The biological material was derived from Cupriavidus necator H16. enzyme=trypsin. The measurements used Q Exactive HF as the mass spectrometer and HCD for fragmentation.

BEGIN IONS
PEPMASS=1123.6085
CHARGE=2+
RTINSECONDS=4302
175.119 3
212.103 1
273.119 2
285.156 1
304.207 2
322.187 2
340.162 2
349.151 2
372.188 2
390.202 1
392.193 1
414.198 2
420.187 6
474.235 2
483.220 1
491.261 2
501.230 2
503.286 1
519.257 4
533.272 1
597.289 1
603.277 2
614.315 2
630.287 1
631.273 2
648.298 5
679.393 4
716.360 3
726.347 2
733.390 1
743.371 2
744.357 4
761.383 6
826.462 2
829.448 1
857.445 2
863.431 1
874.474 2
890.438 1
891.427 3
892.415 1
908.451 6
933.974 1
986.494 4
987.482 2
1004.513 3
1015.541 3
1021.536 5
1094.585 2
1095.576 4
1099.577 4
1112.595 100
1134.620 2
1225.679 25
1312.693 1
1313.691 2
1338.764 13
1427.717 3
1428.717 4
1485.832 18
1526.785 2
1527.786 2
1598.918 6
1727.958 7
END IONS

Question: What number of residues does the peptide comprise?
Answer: 20 residues in total.

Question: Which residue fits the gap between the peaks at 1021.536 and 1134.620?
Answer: Peak-to-peak difference 113.084; matches leucine or isoleucine (L/I), residue mass 113.084.

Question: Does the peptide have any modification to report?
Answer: None to report.

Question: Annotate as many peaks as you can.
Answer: 175.119 [y1]; 273.119 [int. SNA]; 285.156 [int. NAV]; 349.151 [b3]; 372.188 [int. SNAV]; 390.202 [int. EIF]; 392.193 [a4]; 414.198 [int. NAVE]; 420.187 [b4]; 491.261 [a5]; 503.286 [int. EIFI]; 519.257 [b5]; 630.287 [b6-H2O]; 631.273 [b6-NH3]; 648.298 [b6]; 733.390 [a7]; 743.371 [b7-H2O]; 744.357 [b7-NH3]; 761.383 [b7]; 890.438 [b8-H2O]; 891.427 [b8-NH3]; 908.451 [b8]; 1004.513 [b9-NH3]; 1015.541 [y9]; 1021.536 [b9]; 1094.585 [y10-H2O]; 1095.576 [y10-NH3]; 1112.595 [y10]; 1134.620 [b10]; 1225.679 [y11]; 1338.764 [y12]; 1485.832 [y13]; 1598.918 [y14]; 1727.958 [y15]

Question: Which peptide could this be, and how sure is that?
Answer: FSNAVEIFILPPSLTALEER
Confidence: very high, 99%

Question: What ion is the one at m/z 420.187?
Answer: The signal at m/z 420.187 is annotated b4: the first 4 residues (FSNA), charge 1+.

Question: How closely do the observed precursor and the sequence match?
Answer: Referenced to the computed m/z of 1123.6070, the error is +1.3 ppm.

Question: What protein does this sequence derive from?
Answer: Guanylate kinase (gmk, Q0KD23), residues 128 to 147.